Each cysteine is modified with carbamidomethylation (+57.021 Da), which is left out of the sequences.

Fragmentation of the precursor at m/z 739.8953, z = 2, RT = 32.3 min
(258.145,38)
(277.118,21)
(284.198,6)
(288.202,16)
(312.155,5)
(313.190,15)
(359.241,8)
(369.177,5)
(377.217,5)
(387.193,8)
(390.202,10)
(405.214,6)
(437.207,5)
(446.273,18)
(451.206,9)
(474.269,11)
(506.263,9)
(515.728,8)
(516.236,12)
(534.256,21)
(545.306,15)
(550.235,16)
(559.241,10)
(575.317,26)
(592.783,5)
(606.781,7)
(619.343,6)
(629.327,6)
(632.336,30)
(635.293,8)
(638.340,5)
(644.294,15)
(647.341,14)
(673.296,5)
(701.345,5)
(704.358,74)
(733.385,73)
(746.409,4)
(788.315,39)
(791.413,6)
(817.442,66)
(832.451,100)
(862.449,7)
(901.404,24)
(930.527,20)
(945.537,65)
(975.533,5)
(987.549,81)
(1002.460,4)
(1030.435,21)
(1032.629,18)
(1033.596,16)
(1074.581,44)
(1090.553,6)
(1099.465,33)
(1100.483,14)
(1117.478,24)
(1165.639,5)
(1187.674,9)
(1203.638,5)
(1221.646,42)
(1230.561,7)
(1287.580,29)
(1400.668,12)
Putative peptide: TGVFEIVTSAGELR, probability 0.99
Elemental formula: C65H107N17O22; Calculated monoisotopic mass: 1477.7777 Da; Precursor mass error: -1.1 ppm; Intensity explained: 41%; From protein: Type II/IV secretion system protein (MXAN_2658, Q1D8Z6); Taxon: Myxococcus xanthus; Stretches of unproven order: T1-V3, G11-E12, L13-R14
Interpreted peaks: y2 = 288.20; y4 = 474.27; y5 = 545.31; y6 = 632.34; y7 = 733.39; y8 = 832.45; y9 = 945.54; y10 = 1074.58; y11 = 1221.65; b3 = 258.15; b4 = 405.21; b5 = 534.26; b6 = 647.34; b7 = 746.41; y11-H2O = 1203.64; b6-H2O = 629.33; a4 = 377.22; a5 = 506.26; a6 = 619.34; FEI internal = 390.20
Further peaks fit a co-eluting peptide: DAGRSDADLESLGLIEESALR, 3+, precursor 739.71. Ions: y3 = 359.24; y4 = 446.27; y5 = 575.32; y6 = 704.36; b8 = 788.32; y7 = 817.44; b9 = 901.40; y8 = 930.53; y9 = 987.55; b11 = 1117.48; b12 = 1230.56; b13 = 1287.58; b14 = 1400.67

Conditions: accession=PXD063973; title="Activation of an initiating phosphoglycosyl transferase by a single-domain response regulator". Origin (species): Myxococcus xanthus DK 1622. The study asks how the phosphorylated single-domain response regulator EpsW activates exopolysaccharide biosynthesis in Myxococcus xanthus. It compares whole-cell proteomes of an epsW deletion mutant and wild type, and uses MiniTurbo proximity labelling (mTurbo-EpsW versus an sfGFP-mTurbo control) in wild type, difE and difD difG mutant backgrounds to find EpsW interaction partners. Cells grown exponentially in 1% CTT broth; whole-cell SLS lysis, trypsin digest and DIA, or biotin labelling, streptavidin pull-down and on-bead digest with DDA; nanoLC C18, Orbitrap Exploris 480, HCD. Recorded for this sample: strain: DK1622 background; material: cells. Peptides were generated by digestion with trypsin. Acquisition: HCD on Orbitrap Exploris 480.